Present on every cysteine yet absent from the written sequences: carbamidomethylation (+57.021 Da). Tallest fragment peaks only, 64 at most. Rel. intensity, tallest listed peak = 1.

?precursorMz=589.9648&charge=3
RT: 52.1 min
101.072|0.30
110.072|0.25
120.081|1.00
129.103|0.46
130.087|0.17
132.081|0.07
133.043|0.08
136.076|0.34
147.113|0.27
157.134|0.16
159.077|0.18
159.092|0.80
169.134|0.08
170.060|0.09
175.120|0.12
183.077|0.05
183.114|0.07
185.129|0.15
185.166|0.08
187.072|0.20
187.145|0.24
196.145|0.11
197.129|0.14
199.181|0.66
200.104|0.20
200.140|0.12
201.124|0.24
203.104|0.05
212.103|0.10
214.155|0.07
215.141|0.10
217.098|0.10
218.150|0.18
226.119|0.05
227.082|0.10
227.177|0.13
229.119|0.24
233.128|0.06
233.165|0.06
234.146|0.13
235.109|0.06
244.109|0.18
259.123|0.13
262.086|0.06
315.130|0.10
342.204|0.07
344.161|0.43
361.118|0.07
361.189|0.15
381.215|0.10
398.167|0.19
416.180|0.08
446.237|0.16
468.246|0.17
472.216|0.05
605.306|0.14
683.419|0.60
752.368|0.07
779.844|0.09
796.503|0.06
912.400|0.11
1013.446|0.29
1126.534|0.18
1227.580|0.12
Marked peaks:
ion	m/z
y1 +K	147.113
y2 +S	234.146
y3 +F	381.215
y4 +S	468.246
y5 +H	605.306
y6 +F	752.368
y7 +C	912.400
y8 +T	1013.446
y9 +I	1126.534
y10 +T	1227.580
b2 +IL	227.177
b3 +D	342.204
y1-H2O	129.103
y1-NH3	130.087
a2	199.181
int DAQ	315.130
int DAQT	416.180
immonium Q	101.072
immonium H	110.072
immonium F	120.081
immonium C(cam)	133.043
Peptide call: ILDAQTITCFHSFSK, 99%
Modified residues: only the fixed ones
Precursor mass error: +3.6 ppm
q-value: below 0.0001
Protein: Nitrogen fixation protein (FUT82_15470, A0A0B7GZ60)
Observed mass: 1766.873 Da

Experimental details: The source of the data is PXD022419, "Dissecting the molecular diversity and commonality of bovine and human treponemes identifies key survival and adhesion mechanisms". Recorded for this sample: material: cell pellet. Proteins were digested with trypsin. The instrument in this experiment was Q Exactive.